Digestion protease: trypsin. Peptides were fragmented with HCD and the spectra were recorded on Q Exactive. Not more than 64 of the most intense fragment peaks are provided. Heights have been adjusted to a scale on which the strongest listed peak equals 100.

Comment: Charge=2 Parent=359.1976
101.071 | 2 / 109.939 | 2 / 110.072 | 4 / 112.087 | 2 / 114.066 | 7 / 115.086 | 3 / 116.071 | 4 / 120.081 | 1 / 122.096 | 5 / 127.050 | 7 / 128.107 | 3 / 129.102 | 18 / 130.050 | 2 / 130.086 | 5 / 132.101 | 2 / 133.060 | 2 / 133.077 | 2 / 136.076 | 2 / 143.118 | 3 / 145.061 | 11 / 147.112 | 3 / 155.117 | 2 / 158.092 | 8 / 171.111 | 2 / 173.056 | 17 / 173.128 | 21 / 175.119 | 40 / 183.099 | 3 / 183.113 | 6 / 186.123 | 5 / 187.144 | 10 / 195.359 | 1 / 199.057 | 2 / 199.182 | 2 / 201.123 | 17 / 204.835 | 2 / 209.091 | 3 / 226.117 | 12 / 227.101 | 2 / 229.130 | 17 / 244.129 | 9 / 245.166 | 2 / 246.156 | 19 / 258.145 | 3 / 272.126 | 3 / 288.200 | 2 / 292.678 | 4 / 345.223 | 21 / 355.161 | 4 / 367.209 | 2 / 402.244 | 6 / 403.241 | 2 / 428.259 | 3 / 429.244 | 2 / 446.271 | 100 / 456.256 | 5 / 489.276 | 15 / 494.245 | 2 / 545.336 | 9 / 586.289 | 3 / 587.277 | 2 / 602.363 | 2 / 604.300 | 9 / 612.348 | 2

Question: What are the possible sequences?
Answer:
1) DGVTVAR	confident, 99%

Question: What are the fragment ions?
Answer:
175.119	y1
246.156	y2
345.223	y3
446.271	y4
545.336	y5
602.363	y6
173.056	b2
272.126	b3
158.092	y1-NH3
229.130	y2-NH3
428.259	y4-H2O
429.244	y4-NH3
292.678	y6-H2O 2+
355.161	b4-H2O
145.061	a2
244.129	a3
143.118	VA-CO internal
171.111	VA internal
173.128	VT-CO internal
183.113	VT-H2O internal
201.123	VT internal
258.145	GVT internal
112.087	immonium R-NH3

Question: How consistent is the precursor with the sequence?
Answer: m/z calculated: 359.1981. Resulting error: -1.5 ppm.

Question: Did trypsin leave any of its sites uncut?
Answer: Zero.

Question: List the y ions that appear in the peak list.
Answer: y1, y2, y3, y4, y5 and y6.

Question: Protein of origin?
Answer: Chaperone ATPase (DASC09_038760, A0AAV5QPB2, Saccharomycopsis crataegensis), residues 73 to 79.